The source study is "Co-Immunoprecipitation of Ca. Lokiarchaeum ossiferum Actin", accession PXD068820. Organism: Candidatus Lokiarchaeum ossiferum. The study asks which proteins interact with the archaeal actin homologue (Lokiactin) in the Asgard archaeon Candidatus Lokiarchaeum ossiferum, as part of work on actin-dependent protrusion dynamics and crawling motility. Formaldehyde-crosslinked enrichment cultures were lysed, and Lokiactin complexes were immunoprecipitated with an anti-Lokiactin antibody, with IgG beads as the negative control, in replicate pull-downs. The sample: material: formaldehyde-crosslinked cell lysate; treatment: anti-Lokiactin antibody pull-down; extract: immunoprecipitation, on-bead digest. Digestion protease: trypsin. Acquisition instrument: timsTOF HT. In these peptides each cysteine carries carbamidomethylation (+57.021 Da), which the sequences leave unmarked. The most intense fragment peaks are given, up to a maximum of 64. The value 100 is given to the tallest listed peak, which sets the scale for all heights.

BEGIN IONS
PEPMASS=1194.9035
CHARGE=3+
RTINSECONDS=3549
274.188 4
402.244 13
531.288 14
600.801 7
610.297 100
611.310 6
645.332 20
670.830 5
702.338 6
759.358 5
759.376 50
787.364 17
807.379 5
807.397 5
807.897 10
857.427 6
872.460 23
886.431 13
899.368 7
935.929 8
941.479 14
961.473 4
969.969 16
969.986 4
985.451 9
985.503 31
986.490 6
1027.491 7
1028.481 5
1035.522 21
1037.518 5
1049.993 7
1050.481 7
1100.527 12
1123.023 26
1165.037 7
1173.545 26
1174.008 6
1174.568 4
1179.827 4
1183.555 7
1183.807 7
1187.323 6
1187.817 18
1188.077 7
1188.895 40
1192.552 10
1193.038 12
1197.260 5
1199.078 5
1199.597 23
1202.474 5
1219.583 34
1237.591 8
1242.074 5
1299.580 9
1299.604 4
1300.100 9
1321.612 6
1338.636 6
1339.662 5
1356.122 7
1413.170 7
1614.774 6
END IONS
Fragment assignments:
ion	m/z
y2 +VR	274.188
y3 +Q	402.244
y4 +E	531.288
y5 +N	645.332
y6 +N	759.376
y7 +I	872.460
y8 +Y	1035.522
y9 +W(ox)	1237.591
y10 +T	1338.636
y12²⁺ +QF	807.397
y15²⁺ +PEV	969.969
y16²⁺ +D	1027.491
y19²⁺ +SQD	1192.552
y20²⁺ +V	1242.074
y21²⁺ +D	1299.580
b7	787.364
b8 +V	886.431
b9 +V	985.503
b10 +D	1100.527
b11 +V	1199.597
y9-H2O	1219.583
y9-H2O²⁺	610.297
y10-NH3	1321.612
prec-H2O³⁺	1188.895
y12²⁺ isotope	807.897
Top hit: TPEVTCVVVDVSQDDPEVQFTW(ox)YINNEQVR
How sure: likely
Precursor neutral mass: 3581.689 Da